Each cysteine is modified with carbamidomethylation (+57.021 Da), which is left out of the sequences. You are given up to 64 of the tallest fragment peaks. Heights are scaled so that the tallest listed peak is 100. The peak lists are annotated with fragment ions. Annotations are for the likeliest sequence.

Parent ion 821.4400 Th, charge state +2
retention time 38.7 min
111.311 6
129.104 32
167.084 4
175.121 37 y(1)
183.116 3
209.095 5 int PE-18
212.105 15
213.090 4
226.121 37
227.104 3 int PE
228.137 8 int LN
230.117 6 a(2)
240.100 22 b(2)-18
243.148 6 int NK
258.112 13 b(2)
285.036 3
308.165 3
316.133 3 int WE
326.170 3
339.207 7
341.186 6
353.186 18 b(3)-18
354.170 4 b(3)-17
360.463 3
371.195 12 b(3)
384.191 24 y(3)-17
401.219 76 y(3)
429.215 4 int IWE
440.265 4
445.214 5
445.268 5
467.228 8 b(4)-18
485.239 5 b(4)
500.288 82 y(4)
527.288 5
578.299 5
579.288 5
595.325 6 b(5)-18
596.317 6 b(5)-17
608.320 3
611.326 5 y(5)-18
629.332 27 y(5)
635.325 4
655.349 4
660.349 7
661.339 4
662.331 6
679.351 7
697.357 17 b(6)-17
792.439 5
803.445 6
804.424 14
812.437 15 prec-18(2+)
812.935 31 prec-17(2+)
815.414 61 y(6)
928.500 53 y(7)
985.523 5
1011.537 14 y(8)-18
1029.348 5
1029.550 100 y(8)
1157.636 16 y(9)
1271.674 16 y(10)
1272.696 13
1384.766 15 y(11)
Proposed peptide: QELNKTIWEVPER [0.99]
Modifications: none
Elemental formula: C73H116N20O23
Calculated mass: 1640.8522 Da
Error: +8.1 ppm
Source protein: Mitogen-activated protein kinase 14 (MAPK14, Q16539)
Taxon: Homo sapiens
Precursor neutral mass: 1640.865 Da

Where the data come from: The sample originates from Homo sapiens. Digestion: trypsin. Frag. method: HCD.